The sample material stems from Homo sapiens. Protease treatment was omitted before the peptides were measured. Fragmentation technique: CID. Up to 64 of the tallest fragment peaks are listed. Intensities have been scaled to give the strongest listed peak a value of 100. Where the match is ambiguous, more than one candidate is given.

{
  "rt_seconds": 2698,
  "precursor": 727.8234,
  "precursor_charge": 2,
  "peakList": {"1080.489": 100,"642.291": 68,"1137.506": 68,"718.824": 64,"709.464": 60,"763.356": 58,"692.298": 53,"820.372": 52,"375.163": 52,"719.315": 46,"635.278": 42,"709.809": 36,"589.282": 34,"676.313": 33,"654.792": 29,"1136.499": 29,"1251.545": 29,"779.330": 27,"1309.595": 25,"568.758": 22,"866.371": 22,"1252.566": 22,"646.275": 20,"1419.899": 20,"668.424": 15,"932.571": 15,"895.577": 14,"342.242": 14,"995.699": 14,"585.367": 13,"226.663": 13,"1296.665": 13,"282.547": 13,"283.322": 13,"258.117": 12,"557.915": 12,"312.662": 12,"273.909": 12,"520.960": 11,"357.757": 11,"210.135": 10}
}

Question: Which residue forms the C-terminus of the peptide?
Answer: Glutamine, symbol Q.

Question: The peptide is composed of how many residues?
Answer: Peptide length = 16 residues.

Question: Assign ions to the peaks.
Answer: 375.163 -> y5 | 635.278 -> y7 | 692.298 -> y8 | 779.330 -> y9 | 866.371 -> y10 | 1136.499 -> y13 | 568.758 -> y13++ | 642.291 -> y14++ | 589.282 -> b6 | 676.313 -> b7 | 763.356 -> b8 | 820.372 -> b9 | 1080.489 -> b11 | 1137.506 -> b12 | 1251.545 -> b14 | 654.792 -> b15++ | 646.275 -> b15-NH3++ | 718.824 -> precursor-H2O++ | 719.315 -> precursor-NH3++

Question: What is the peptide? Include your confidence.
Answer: GNFGGRSSGPYGGGGQ
Confidence: 0.99
Other contenders: none close

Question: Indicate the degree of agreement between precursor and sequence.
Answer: Calculated m/z: 727.8240; error: -0.8 ppm.

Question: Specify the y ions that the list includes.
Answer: y5, y7, y8, y9, y10, y13 and y14.

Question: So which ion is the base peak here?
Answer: The signal at m/z 1080.489 is annotated b11: the first 11 residues (GNFGGRSSGPY), charge 1+.

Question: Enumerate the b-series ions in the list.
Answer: b6, b7, b8, b9, b11, b12, b14 and b15.